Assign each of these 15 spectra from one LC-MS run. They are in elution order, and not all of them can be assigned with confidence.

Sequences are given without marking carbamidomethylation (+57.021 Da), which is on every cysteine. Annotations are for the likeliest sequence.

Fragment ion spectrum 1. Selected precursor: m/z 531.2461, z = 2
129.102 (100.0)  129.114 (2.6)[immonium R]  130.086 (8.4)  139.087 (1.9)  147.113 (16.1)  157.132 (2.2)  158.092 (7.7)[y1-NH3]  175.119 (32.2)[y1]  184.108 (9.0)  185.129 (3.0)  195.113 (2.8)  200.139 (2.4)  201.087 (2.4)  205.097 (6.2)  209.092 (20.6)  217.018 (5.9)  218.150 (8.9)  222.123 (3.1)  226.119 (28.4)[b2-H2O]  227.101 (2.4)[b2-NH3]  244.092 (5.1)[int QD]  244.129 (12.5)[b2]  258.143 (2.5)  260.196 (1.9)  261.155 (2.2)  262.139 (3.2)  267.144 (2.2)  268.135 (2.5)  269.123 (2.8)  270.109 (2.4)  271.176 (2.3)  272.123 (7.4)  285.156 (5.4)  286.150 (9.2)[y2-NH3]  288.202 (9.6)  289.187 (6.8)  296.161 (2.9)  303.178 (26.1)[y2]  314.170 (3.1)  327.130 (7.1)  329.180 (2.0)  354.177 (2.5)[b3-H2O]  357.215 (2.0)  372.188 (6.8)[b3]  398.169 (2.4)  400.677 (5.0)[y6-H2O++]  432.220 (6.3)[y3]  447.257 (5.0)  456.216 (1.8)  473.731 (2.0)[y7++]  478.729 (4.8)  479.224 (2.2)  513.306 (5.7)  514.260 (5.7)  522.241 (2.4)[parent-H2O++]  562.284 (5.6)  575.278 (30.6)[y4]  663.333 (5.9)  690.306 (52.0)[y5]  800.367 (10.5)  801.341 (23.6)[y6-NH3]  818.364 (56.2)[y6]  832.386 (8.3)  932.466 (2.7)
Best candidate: DKQDE[Methyl]EQR - 85%
Modified residues: methylation on E5
Observed mass: 1060.478 Da

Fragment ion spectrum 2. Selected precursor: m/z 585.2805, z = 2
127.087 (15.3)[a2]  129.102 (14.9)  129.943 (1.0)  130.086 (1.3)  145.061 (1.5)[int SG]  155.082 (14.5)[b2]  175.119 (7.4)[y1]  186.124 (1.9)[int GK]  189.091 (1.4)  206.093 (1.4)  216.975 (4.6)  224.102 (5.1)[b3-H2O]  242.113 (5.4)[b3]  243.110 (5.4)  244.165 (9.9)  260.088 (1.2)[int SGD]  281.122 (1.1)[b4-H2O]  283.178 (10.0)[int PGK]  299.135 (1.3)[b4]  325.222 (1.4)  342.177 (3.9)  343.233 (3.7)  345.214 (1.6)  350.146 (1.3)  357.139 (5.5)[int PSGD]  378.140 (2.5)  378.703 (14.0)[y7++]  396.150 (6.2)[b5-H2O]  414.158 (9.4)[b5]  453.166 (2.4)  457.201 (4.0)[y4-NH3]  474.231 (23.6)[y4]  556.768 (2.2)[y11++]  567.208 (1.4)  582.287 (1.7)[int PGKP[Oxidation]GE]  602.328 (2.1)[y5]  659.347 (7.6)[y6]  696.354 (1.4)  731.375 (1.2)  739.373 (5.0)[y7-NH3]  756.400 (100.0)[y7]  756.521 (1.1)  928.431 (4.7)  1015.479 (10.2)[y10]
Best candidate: GPSGDPGKP[Oxidation]GER - 70%
Observed mass: 1168.546 Da

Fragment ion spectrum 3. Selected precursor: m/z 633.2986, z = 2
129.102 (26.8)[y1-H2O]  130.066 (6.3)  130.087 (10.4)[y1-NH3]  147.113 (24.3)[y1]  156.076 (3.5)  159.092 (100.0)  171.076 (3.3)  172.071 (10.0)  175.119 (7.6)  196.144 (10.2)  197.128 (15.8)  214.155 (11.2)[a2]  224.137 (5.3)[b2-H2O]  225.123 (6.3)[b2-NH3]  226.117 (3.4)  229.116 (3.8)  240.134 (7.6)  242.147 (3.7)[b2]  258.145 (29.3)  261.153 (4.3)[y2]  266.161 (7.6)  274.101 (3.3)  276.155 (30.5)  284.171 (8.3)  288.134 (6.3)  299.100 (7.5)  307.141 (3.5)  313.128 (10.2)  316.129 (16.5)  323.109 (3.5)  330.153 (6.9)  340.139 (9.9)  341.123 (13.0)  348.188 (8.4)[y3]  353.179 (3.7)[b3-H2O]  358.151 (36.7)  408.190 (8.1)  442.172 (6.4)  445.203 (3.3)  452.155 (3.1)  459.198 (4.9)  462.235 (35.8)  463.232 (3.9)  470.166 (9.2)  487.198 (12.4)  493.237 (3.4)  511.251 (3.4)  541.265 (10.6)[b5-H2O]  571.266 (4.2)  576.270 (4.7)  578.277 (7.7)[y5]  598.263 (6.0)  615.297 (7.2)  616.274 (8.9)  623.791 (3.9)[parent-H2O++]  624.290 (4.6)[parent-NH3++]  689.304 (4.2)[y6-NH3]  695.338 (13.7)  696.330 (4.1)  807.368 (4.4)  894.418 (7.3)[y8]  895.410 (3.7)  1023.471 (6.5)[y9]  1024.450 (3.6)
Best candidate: QLESTQTESNK at M+1 - 80%; QLESTQ[Deamidated]TESNK - 10%
The 1 Da shift has two readings: isotope or deamidation.
Observed mass: 1264.583 Da (M+1 peak)

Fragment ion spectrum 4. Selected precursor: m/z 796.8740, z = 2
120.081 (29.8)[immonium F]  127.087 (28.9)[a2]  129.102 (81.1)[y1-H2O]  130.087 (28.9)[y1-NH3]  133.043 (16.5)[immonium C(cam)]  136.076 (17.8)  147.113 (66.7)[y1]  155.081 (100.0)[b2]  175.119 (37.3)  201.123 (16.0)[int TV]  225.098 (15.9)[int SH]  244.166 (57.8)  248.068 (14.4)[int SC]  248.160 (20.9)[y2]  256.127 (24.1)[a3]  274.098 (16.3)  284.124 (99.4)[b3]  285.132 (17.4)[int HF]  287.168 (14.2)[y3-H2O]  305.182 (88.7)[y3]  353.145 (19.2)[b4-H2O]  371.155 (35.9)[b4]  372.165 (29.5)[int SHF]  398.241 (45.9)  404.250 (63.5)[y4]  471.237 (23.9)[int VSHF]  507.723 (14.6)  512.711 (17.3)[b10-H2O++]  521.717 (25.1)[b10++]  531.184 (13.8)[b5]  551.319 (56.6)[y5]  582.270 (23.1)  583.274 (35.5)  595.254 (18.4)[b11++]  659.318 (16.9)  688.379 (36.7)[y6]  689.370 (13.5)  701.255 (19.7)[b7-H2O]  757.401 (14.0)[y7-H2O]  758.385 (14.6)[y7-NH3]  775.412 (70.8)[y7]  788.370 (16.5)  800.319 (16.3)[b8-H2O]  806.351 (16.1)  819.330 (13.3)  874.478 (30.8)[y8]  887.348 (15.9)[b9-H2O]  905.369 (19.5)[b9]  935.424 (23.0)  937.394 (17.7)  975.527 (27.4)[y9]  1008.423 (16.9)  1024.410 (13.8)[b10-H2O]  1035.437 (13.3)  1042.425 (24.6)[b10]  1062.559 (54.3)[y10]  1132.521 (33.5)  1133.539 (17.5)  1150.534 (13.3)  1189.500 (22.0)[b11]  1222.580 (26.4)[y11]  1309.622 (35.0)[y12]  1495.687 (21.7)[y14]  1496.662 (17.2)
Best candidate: PGESCSTVSHFVGTK - 99%
Modified residues: only the fixed ones
Observed mass: 1591.733 Da

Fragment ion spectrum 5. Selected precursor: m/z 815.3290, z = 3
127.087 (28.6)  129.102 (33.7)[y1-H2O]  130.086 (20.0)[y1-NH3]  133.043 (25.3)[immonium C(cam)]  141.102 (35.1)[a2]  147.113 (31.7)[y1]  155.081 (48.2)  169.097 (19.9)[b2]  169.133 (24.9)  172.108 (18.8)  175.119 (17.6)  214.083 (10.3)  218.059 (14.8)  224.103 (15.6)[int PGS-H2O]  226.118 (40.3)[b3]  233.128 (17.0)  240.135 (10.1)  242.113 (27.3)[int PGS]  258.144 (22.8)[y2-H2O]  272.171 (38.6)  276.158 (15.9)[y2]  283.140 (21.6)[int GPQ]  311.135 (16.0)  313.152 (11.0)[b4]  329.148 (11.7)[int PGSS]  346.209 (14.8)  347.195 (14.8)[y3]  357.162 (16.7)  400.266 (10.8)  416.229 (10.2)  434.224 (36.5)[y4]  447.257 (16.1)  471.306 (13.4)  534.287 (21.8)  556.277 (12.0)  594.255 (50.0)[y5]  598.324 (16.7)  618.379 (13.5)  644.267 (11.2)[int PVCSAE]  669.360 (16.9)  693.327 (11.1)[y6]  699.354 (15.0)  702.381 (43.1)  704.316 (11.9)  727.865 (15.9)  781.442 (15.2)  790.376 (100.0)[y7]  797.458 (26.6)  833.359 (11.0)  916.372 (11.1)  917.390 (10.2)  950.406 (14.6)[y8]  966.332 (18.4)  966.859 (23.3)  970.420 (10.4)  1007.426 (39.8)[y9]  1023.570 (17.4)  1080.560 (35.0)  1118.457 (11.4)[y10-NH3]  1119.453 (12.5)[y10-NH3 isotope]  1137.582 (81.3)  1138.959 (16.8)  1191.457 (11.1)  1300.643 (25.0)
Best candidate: APGSSLGCGEGCGPQGCPVCSAEK, carrying a sodium ion in place of a proton (+21.982 Da) at an undetermined site - 90%
Observed mass: 2442.965 Da

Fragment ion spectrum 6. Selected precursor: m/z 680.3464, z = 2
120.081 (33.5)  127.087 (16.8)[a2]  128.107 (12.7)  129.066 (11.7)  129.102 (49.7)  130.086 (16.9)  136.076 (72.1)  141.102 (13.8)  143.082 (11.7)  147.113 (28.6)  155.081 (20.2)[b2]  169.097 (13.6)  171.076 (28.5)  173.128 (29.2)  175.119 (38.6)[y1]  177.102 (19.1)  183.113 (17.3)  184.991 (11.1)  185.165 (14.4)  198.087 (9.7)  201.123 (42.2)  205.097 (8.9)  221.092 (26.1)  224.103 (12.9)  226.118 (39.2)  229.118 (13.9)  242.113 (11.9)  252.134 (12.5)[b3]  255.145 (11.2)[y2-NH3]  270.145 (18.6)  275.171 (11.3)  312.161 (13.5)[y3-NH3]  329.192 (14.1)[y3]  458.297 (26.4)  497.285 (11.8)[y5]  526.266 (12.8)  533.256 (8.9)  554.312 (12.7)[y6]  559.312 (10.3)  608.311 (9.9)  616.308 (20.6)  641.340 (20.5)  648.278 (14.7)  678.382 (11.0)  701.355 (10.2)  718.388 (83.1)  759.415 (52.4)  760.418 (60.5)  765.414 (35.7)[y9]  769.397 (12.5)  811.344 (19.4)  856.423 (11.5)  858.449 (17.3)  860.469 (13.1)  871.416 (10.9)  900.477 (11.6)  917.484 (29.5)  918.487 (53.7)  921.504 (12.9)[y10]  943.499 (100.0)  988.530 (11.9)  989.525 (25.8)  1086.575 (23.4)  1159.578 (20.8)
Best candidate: GPPGERGGPGPAGPR at M+1 - 85%; VTSEPQPGFLER - 5%
More than one sequence is compatible with the scan.
Modified residues: none
Observed mass: 1358.678 Da (M+1 peak)

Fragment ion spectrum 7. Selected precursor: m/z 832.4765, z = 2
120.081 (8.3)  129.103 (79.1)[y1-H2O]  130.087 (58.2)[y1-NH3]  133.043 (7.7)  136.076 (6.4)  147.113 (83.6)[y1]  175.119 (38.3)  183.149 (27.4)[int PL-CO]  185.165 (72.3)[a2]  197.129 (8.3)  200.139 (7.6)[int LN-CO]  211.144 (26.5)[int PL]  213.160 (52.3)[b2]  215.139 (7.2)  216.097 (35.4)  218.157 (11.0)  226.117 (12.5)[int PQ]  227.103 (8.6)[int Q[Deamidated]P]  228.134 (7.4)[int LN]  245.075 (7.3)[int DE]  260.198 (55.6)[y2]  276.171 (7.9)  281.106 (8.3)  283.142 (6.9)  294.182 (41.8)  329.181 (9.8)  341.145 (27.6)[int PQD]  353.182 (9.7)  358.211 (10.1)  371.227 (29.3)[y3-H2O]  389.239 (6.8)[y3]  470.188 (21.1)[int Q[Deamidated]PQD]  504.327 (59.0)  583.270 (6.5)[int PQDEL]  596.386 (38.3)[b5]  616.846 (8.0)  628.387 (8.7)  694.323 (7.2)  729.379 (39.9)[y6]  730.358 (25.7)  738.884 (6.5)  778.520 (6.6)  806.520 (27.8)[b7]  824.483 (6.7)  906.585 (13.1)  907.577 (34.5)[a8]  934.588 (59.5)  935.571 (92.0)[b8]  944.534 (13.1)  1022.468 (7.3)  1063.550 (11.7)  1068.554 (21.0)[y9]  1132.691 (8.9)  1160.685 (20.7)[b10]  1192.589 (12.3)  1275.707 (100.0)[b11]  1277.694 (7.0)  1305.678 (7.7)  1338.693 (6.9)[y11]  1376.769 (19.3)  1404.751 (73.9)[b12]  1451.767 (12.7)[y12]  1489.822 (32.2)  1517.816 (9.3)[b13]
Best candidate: VILNRPLQ[Deamidated]PQDELK - 75%; VILNRPLQPQ[Deamidated]DELK - 25%
The peaks do not settle the modification site.
Observed mass: 1662.938 Da

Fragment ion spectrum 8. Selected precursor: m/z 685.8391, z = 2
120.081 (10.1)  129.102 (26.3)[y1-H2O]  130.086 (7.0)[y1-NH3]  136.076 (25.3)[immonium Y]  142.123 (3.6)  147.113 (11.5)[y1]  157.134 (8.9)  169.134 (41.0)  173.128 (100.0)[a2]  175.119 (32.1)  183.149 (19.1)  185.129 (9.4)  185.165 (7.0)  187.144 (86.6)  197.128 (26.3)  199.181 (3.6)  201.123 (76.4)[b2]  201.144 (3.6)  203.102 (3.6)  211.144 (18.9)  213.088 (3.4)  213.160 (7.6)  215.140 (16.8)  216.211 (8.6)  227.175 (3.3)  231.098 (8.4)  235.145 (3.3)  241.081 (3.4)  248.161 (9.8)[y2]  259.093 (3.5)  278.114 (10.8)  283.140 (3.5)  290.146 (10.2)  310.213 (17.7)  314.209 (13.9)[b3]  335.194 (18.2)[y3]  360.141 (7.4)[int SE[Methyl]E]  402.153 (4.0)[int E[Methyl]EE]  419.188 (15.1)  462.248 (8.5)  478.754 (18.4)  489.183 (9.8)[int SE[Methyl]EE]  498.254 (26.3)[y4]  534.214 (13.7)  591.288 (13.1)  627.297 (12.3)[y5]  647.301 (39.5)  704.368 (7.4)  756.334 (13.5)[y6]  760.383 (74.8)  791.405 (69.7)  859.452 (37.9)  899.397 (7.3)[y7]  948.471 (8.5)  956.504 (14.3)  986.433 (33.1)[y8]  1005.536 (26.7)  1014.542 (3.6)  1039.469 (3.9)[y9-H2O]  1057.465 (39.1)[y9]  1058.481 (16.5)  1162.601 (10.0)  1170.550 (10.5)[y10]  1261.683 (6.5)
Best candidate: SLIASE[Methyl]EEYSTK - 85%
Modified residues: methylation on E6
Observed mass: 1369.664 Da

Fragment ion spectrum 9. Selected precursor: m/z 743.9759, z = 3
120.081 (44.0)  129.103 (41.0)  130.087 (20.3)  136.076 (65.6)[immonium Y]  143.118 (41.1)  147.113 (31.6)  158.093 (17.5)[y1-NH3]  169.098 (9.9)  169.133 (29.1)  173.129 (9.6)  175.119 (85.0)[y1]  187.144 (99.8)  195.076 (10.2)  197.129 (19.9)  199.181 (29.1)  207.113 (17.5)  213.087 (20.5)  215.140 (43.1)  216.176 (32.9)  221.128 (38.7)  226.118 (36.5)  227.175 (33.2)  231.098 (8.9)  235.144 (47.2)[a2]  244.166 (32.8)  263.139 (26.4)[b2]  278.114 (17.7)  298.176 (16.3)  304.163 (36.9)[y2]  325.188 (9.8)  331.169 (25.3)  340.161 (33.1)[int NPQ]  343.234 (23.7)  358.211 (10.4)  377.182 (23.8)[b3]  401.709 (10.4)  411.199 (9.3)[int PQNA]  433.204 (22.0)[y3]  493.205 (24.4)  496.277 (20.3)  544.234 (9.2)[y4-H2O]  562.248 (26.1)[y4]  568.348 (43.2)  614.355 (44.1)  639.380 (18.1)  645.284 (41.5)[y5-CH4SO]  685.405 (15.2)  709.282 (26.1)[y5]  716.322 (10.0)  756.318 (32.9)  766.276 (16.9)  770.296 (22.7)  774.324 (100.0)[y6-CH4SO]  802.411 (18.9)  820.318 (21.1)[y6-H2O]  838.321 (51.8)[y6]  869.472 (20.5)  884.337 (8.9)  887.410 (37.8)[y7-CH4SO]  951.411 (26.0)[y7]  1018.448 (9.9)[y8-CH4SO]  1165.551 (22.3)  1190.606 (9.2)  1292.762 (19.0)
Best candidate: VYNPQNAEDDMIEM[Oxidation]EEER at M+2 - 95%
Modified residues: oxidation on M14
Observed mass: 2228.906 Da (M+2 peak)

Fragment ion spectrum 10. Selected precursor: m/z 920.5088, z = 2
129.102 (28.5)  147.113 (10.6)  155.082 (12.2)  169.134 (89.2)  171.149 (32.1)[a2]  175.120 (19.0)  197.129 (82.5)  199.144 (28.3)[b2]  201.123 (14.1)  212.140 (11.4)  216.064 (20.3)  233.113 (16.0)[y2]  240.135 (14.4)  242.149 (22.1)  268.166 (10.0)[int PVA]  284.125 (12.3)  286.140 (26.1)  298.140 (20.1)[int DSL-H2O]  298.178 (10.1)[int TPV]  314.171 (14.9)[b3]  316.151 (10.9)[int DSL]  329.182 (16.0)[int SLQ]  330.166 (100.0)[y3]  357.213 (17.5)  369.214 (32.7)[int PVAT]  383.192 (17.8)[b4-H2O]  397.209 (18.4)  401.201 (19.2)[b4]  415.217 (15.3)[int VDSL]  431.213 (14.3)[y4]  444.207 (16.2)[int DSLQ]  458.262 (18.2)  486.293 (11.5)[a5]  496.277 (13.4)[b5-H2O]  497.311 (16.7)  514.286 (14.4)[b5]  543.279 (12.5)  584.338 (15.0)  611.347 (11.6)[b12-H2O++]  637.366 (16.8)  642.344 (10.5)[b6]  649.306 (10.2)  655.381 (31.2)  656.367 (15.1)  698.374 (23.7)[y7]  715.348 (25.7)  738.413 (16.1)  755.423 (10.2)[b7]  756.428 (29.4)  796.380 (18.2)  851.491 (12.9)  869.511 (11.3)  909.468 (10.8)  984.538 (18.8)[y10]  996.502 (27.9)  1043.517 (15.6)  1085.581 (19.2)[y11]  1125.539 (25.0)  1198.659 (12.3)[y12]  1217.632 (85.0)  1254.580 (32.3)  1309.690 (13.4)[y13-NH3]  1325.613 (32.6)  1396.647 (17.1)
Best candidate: VVDSLQLTGTKPVATPVD - 99%
Modified residues: none
Observed mass: 1839.003 Da

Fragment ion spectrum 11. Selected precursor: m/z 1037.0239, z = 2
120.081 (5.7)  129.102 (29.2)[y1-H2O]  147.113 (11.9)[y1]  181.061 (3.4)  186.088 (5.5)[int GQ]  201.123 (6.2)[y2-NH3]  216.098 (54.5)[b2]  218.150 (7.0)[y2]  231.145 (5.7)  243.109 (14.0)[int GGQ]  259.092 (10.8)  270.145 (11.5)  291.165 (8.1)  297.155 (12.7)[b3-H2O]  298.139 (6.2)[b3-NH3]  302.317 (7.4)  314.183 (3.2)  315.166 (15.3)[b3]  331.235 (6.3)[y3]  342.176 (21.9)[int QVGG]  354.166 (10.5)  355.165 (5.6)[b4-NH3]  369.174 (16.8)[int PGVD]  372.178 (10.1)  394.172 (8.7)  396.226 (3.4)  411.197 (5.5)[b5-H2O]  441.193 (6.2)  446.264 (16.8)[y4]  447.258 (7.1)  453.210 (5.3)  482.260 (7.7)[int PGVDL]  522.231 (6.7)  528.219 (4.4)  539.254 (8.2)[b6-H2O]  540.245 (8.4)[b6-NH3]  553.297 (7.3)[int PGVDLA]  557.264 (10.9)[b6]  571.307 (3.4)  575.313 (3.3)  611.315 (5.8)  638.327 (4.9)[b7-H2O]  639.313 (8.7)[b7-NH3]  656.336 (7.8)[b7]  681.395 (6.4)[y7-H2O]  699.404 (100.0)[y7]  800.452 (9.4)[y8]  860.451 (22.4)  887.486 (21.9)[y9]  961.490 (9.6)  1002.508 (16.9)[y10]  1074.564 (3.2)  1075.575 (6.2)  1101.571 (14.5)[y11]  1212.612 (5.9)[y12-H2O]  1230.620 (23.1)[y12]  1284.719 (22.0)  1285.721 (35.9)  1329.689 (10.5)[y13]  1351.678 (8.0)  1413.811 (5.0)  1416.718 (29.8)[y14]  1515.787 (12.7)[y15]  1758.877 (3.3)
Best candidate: SQVGGQVSVEVDSTPGVDLAK at M+1 - 90%
Modified residues: none
Observed mass: 2072.033 Da (M+1 peak)

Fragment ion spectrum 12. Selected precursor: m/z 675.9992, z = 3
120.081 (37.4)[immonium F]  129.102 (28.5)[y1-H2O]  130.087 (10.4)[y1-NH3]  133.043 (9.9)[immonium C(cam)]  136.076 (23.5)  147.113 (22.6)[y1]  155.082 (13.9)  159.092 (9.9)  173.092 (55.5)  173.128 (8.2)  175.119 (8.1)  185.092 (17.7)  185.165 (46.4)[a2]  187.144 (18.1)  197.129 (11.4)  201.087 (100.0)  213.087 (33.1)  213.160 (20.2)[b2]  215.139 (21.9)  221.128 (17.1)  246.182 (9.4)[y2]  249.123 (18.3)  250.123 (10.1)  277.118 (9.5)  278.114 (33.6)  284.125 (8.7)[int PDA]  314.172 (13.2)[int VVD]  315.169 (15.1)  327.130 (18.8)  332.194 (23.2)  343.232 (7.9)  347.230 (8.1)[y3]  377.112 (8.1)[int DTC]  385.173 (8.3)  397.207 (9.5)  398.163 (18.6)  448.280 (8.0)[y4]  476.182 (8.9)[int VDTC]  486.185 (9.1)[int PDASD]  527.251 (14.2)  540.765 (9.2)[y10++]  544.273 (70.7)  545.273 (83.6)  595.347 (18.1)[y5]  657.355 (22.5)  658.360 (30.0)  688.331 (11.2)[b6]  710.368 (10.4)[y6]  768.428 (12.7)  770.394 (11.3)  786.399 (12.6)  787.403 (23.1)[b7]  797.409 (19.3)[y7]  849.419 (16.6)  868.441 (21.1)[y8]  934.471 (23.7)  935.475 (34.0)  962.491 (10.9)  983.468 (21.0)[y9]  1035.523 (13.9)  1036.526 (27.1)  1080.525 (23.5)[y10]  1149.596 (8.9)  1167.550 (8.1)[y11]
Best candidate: LVVDTCVASPDASDFTTVK at M+1 - 99%
Modified residues: only the fixed ones
Observed mass: 2024.976 Da (M+1 peak)

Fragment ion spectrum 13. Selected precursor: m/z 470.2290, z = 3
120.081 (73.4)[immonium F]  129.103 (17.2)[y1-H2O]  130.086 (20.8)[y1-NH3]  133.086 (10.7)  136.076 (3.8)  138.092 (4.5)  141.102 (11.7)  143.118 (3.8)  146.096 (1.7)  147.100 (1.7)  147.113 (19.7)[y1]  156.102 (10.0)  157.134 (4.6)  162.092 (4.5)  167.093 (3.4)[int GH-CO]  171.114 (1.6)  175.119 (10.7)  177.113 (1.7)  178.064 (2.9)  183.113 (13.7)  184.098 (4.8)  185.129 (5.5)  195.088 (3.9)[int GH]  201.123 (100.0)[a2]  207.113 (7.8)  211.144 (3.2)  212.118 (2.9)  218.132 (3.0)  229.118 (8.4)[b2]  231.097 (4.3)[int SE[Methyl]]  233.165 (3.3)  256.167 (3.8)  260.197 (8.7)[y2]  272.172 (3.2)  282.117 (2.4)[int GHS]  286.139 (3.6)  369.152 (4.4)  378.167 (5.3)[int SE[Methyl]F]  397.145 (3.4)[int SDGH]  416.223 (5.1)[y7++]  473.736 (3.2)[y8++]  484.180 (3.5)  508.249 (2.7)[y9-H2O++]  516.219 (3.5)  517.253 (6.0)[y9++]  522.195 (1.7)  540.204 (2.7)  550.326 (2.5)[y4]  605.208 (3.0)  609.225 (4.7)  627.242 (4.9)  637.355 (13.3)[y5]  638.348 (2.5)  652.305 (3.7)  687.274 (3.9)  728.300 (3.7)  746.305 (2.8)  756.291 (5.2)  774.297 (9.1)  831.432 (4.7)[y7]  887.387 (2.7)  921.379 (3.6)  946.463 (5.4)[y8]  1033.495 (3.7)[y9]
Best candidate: DLFSDGHSE[Methyl]FLK - 85%
Modified residues: methylation on E9
Observed mass: 1407.665 Da

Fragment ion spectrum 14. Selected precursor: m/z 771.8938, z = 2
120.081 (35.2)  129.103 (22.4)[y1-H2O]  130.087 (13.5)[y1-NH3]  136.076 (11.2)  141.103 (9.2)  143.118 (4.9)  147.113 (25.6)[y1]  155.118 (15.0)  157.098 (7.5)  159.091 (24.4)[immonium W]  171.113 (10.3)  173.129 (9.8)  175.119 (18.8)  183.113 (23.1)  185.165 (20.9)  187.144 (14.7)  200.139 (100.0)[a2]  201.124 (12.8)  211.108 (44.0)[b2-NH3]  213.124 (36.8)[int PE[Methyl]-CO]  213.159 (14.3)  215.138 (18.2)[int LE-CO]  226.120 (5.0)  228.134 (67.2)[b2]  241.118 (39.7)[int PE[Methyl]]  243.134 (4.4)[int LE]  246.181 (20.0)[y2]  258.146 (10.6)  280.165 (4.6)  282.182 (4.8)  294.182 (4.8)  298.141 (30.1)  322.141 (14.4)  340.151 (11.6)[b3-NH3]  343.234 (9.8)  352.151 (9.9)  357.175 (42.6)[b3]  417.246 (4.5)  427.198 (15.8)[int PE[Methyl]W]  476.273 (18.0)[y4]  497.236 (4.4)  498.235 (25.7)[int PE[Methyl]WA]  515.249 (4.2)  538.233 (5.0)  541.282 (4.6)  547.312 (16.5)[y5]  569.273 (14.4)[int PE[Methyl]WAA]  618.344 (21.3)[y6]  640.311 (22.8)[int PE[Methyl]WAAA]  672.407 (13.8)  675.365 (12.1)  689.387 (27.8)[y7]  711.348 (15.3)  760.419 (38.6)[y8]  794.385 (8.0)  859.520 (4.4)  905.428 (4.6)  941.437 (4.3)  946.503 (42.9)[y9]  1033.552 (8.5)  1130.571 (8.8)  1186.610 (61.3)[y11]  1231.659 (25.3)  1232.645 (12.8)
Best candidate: NLEPE[Methyl]WAAAATEVK - 90%
Modified residues: methylation on E5
Observed mass: 1541.773 Da

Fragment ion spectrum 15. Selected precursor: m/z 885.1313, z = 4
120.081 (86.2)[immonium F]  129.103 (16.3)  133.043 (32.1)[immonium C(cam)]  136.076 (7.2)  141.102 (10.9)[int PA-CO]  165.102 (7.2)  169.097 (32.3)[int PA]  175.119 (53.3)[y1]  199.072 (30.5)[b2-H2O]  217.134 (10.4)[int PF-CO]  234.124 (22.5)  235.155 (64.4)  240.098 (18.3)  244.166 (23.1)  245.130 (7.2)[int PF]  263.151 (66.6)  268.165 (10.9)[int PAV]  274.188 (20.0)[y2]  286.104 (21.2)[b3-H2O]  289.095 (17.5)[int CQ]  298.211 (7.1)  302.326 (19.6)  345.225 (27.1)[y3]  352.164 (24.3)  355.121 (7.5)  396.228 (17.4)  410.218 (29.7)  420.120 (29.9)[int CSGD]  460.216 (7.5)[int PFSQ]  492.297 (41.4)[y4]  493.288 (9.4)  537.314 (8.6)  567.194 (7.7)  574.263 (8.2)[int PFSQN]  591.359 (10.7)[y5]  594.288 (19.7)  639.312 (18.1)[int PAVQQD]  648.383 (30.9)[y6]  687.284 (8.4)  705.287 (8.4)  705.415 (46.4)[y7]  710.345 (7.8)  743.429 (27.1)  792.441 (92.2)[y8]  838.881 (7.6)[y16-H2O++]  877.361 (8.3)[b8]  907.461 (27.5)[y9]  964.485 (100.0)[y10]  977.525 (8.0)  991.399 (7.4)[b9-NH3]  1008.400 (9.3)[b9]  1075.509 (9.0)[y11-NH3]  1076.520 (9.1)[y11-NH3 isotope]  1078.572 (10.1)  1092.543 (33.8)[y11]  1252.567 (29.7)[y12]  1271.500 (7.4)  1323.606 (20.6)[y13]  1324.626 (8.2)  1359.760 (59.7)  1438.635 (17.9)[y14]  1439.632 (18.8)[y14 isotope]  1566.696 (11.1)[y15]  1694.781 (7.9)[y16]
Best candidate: DTSPFSQNMFCSGDPAVQQDACQGDSGGVFAVR at M+2 - 98%
Modified residues: only the fixed ones
Observed mass: 3536.496 Da (M+2 peak)

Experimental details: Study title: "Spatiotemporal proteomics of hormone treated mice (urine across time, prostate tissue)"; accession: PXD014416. The sample was taken from Mus musculus. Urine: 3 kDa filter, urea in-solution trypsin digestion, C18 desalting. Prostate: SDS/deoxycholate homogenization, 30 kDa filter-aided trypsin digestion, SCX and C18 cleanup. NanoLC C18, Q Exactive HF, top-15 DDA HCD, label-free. Protease: trypsin. The spectra were recorded with HCD fragmentation.